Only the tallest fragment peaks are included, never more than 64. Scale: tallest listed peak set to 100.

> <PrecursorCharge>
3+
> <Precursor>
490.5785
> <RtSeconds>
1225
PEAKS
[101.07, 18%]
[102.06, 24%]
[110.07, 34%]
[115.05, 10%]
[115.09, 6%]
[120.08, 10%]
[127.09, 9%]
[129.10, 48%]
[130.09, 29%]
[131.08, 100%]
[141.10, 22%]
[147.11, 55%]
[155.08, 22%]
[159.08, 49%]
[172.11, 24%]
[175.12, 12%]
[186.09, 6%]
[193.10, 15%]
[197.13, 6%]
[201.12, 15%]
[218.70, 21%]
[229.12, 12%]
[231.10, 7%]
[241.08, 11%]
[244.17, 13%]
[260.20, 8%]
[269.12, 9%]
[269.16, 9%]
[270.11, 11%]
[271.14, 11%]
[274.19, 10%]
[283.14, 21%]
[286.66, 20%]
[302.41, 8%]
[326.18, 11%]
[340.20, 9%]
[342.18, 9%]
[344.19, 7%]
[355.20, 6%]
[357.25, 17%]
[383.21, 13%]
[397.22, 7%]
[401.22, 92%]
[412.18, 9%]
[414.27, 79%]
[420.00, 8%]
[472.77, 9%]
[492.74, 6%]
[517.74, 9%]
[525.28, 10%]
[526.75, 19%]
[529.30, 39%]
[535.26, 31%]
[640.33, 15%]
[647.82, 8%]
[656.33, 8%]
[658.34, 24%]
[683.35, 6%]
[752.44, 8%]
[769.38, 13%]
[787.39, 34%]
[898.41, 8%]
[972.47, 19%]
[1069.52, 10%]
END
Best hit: SAK[+114.0429]PGQEEDGPLK [near certain]
Modified residues: a diglycine remnant of ubiquitin on K3 | Precursor error: -1.4 ppm | Explained intensity: 72% | Bonds covered: 10 of 12 | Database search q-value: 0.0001 | Source protein: Transcription initiation factor TFIID subunit 6 (TAF6, P49848) | Position in protein: 167-179 | Species: Homo sapiens
Fragment ions:
Q immonium	101.07
E immonium	102.06
PG-CO internal	127.09
y1-H2O	129.10
y1-NH3	130.09
a2	131.08
y1	147.11
PG internal	155.08
b2	159.08
GQ internal	186.09
y2	260.20
DGP internal	270.11
PGQ internal	283.14
K[+114.0429]P internal	340.20
b6²⁺	342.18
y3	357.25
b3-H2O	383.21
K[+114.0429]PG internal	397.22
b3	401.22
PGQE internal	412.18
y4	414.27
K[+114.0429]PGQ internal	525.28
y10-NH3²⁺	526.75
y5	529.30
y10²⁺	535.26
y6-H2O	640.33
y11-NH3²⁺	647.82
y11²⁺	656.33
y6	658.34
b6	683.35
y7-H2O	769.38
y7	787.39
y8-NH3	898.41
y9	972.47
y10	1069.52

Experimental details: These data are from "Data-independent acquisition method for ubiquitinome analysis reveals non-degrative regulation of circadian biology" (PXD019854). The sample is from Homo sapiens. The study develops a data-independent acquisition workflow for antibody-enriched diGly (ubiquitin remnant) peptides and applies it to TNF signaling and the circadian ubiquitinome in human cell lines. Sample conditions: strain: U2OS; material: cells; treatment: MG132 (proteasome inhibitor); dose: 10 µM; time: 4 h; medium: DMEM with 10% fetal bovine serum; extract: diGly (K-ε-GG) antibody enrichment; fraction: pool P1. Enzymatic digestion was performed using trypsin. Setup: Q Exactive, HCD.